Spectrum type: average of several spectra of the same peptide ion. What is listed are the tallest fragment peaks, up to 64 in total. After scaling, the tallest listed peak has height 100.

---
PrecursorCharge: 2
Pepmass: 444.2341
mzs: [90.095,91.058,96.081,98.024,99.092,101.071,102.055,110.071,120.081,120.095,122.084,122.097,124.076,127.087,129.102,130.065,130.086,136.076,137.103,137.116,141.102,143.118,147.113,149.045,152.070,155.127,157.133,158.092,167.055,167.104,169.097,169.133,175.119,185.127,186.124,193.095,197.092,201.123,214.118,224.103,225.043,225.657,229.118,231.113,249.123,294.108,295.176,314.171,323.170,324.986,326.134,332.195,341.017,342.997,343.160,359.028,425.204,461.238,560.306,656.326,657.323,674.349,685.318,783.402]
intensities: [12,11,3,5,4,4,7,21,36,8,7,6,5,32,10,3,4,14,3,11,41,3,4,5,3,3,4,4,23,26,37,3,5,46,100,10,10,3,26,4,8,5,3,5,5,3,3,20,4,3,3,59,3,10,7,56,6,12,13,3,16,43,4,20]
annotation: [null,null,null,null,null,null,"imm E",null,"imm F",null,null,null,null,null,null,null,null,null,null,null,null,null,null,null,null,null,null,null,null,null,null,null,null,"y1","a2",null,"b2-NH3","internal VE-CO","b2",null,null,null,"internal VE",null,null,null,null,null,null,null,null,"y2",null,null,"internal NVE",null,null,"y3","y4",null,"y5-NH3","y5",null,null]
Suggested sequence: NVNVEFR(+10.01)
Probability correct: 0.99
Could also be: n/a
Molecular formula: C32[13C]6H60N8[15N]4O12; Theoretical neutral mass: 886.4536 Da; Source protein: Inhibitor of g-type lysozyme (pliG, P76002); Protein positions: 26-32; Organism: Escherichia coli; Order taken from the database: N1-V2

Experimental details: Taxonomy: Escherichia coli. The experiment used HCD for fragmentation.